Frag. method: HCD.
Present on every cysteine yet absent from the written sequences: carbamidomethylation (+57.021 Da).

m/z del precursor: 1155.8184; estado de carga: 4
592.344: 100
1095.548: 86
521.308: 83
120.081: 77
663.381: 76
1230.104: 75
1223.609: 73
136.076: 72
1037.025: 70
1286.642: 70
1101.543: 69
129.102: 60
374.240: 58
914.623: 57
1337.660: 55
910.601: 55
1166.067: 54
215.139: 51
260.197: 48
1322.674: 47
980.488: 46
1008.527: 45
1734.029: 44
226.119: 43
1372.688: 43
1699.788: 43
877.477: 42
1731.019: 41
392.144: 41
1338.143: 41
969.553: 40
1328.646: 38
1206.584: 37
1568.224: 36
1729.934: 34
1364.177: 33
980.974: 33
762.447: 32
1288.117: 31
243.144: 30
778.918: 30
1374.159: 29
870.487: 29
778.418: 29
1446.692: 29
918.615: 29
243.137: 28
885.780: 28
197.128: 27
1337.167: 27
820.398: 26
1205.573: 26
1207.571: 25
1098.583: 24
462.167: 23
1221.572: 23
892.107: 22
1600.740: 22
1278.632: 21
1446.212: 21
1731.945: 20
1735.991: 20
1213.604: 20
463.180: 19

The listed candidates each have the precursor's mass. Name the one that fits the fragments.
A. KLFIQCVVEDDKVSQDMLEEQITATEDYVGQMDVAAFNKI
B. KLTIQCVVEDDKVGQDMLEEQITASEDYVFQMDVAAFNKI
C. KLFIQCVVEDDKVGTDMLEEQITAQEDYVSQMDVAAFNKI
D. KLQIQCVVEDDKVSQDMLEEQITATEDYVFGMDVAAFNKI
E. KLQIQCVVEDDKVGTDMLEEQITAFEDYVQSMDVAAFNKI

E: KLQIQCVVEDDKVGTDMLEEQITAFEDYVQSMDVAAFNKI. Ion matches (b and y): 9 for A, 17 for B, 13 for C, 14 for D and 29 for E.

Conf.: 0.90
Peaks accounted for:
imm(F)	120.081
imm(Y)	136.076
IT-H2O internal	197.128
IT internal	215.139
NK internal	243.144
y2	260.197
y3	374.240
FED internal	392.144
QSMD internal	462.167
AFED internal	463.180
y4	521.308
y5	592.344
y6	663.381
y7	762.447
b13^2+	778.418
b13^2+ isotope	778.918
b21^3+	820.398
b7	870.487
y8	877.477
b8	969.553
b17^2+	980.488
y9	1008.527
b18^2+	1037.025
y10	1095.548
b9	1098.583
b19^2+	1101.543
b20^2+	1166.067
y11-NH3	1206.584
b10	1213.604
b21-NH3^2+	1221.572
y11	1223.609
b21^2+	1230.104
b22^2+	1286.642
y12	1322.674
b11	1328.646
b23^2+	1337.167
b23^2+ isotope	1337.660
b24-NH3^2+	1364.177
b24^2+	1372.688
b25^2+	1446.212
b27^2+	1568.224
y14	1600.740